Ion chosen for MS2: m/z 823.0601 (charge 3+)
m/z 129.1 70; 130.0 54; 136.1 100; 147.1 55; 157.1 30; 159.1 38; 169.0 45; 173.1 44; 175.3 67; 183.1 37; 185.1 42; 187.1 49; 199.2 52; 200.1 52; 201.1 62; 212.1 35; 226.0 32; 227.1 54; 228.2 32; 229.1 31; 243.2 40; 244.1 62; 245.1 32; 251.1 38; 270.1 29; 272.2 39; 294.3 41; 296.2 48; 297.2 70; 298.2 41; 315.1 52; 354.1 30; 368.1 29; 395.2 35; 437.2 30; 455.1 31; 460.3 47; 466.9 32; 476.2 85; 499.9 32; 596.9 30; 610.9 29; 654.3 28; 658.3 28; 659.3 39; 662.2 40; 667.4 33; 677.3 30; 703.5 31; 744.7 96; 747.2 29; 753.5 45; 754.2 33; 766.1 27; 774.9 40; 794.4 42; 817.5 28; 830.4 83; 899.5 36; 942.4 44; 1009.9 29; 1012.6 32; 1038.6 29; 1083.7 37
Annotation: 175.3 y1 | 460.3 y4 | 830.4 y8 | 942.4 y18²⁺ | 766.1 y22³⁺ | 173.1 b2 | 244.1 b3 | 157.1 y1-H2O | 899.5 y9-H3PO4 | 1012.6 y10-H3PO4 | 610.9 y12-H3PO4²⁺ | 817.5 prec-H2O³⁺
Top hit: GDAQDPAQVPGLHALS[+79.9663]PASDATLR (98%)
Modified residues: phosphorylation on S16 | Molecular formula: C101H164N31O39P | Explained intensity: 19% | Bonds covered: 6 of 23 | Species: Mus musculus | Precursor neutral mass: 2466.158 Da | Order taken from the database: G1-D2, Q4-P6, A7-S16, P17-D20, A21-L23

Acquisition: Organism(s): Mus musculus. MS instrument: Orbitrap Fusion Lumos. Fragment tolerance: 0.5 m/z.